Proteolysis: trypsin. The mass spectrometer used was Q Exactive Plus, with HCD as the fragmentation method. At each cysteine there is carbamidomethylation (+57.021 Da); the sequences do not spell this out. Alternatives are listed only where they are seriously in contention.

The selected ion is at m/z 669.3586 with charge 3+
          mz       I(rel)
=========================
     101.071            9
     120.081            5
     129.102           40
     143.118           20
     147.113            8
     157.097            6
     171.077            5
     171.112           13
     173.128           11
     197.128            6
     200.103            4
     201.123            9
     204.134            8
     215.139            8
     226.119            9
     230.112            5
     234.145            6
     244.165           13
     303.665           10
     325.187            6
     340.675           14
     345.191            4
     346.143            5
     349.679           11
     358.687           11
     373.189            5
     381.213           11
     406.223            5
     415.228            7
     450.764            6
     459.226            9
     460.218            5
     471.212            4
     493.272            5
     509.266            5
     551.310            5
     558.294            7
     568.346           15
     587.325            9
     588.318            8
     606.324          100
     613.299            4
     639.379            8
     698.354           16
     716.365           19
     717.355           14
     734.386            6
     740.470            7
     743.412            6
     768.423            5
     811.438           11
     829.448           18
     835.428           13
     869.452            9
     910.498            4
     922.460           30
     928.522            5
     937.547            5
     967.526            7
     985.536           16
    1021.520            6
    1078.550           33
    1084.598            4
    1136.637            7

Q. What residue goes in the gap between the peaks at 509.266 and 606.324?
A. Taking the difference yields 97.058, in agreement with proline (P), residue mass 97.053.

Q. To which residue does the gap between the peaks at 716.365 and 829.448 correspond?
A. Here the gap is 113.083, a match for leucine or isoleucine (L/I) with its residue mass of 113.084.

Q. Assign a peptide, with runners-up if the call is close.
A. ELKPTM[Oxidation]LVGVSTQPGAFSK (secure, 99%)

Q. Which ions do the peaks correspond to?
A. [(101.071, "immonium Q"), (120.081, "immonium F"), (129.102, "y1-18"), (147.113, "y1"), (157.097, "internal-VG"), (215.139, "a2"), (226.119, "internal-QP"), (230.112, "internal-TQ"), (234.145, "y2"), (303.665, "y6^2+"), (346.143, "internal-PTM[Oxidation]"), (349.679, "b6-18^2+"), (358.687, "b6^2+"), (373.189, "internal-PGAF"), (381.213, "y3"), (406.223, "b7-18^2+"), (415.228, "b7^2+"), (459.226, "internal-PTM[Oxidation]L"), (460.218, "internal-PGAFS"), (493.272, "b9^2+"), (509.266, "y5"), (551.310, "b5-18"), (558.294, "internal-PTM[Oxidation]LV"), (588.318, "y6-18"), (606.324, "y6"), (698.354, "b6-18"), (716.365, "b6"), (717.355, "y7-17"), (734.386, "y7"), (811.438, "b7-18"), (829.448, "b7"), (835.428, "y8"), (910.498, "b8-18"), (922.460, "y9"), (928.522, "b8"), (967.526, "b9-18"), (985.536, "b9"), (1021.520, "y10"), (1078.550, "y11"), (1084.598, "b10")]

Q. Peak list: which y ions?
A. y1, y2, y3, y5, y6, y7, y8, y9, y10 and y11.

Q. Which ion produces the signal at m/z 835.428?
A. The ion observed at m/z 835.428 is y8. It represents the last 8 residues (TQPGAFSK), charge 1+.

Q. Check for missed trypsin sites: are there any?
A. It has none.